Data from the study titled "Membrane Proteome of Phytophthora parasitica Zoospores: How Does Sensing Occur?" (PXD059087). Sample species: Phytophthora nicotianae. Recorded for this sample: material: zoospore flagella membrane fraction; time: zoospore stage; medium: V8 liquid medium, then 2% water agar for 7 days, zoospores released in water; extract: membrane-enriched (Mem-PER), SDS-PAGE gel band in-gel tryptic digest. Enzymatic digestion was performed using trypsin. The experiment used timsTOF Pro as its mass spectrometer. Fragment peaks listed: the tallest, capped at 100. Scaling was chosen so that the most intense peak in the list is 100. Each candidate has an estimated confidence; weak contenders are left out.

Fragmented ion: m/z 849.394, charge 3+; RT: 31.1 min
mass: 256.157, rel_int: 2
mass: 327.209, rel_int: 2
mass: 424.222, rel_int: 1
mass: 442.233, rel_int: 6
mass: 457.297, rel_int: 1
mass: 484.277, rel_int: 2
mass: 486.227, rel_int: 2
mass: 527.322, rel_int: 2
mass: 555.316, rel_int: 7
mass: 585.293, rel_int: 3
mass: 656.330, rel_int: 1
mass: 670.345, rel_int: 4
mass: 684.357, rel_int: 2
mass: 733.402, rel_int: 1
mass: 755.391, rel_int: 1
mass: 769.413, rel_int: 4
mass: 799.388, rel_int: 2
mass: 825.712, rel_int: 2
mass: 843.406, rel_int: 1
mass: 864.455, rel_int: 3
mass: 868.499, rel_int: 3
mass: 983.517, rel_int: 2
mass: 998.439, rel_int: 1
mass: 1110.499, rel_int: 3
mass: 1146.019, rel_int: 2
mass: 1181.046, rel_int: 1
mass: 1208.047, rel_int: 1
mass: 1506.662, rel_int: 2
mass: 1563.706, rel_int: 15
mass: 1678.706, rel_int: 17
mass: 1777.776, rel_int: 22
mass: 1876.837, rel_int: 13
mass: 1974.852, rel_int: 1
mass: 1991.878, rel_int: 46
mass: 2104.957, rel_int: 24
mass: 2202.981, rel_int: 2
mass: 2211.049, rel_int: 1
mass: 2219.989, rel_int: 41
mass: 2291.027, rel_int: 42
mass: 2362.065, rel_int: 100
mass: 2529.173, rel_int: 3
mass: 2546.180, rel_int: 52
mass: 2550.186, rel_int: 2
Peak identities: 2362.065 (y22) | 2546.180 (precursor) | 1991.878 (y18) | 2291.027 (y21) | 2219.989 (y20) | 2104.957 (y19) | 1777.776 (y16) | 1678.706 (y15) | 1876.837 (y17) | 555.316 (b6) | 442.233 (b5) | 670.345 (b7) | 769.413 (b8) | 1110.499 (y20++) | 864.455 (y7) | 1506.662 (y13) | 1146.019 (y21++) | 527.322 (a6) | 983.517 (b10) | 327.209 (b4) | 2202.981 (y20-NH3) | 843.406 (precursor-H2O+++) | 1974.852 (y18-NH3) | 424.222 (b5-H2O) | 457.297 (y4) | 733.402 (y6)
Likeliest peptide: AIAADIDVVDGPN(deam)DEGEMFERPGK - highly likely, 85%
Modified residues: deamidation on N13; Chemical formula: C108H168N28O41S; Calculated monoisotopic mass: 2545.1642 Da; Explained intensity: 90%; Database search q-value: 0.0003; Observed mass: 2545.160 Da; Residues whose order the peaks leave open: A1-I2, P12-E17, F19-E20, R21-K24